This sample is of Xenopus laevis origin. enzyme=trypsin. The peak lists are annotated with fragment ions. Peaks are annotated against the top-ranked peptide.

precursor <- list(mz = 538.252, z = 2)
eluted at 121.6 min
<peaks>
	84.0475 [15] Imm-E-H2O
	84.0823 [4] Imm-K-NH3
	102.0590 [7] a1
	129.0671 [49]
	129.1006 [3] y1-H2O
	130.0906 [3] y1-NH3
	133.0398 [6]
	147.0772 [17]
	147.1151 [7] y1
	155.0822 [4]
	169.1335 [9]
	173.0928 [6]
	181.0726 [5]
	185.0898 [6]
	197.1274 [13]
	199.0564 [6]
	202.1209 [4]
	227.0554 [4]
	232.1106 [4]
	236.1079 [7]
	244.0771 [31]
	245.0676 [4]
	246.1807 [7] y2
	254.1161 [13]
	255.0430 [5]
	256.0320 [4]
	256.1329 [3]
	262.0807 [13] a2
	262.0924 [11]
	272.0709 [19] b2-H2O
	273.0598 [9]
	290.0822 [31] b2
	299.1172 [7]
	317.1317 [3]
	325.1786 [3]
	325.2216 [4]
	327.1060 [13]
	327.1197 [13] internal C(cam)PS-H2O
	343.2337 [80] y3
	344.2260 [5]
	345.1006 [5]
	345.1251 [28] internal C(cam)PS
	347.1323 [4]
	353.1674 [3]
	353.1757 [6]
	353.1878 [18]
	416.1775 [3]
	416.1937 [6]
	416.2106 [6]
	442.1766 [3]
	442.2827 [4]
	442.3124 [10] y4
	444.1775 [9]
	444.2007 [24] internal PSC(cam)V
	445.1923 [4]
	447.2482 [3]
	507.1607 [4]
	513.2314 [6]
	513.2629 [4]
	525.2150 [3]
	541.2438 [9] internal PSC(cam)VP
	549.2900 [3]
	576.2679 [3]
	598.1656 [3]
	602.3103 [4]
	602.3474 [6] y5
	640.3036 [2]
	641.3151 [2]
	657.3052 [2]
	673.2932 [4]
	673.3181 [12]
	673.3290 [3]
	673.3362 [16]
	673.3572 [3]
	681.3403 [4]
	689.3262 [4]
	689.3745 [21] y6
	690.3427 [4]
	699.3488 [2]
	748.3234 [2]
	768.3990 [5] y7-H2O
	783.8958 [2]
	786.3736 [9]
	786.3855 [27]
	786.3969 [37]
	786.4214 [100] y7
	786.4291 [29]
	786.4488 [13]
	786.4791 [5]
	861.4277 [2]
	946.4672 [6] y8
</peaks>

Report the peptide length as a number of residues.
Length: 9 residues.

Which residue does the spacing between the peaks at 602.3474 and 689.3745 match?
With a residue mass of 87.0320, serine (S) matches the gap of 87.0271.

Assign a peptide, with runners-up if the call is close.
EC(cam)PSC(cam)VPVK
Confidence: confident, 99%

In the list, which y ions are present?
y1, y2, y3, y4, y5, y6, y7 and y8.

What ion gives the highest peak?
The ion observed at m/z 786.4214 is y7. It represents the last 7 residues (PSCVPVK), charge 1+.

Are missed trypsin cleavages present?
No, none.

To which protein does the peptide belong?
Nodal homolog 3-B (nodal3-b, Q91621), residues 361 to 369; it is shared, with other genes numbering 15.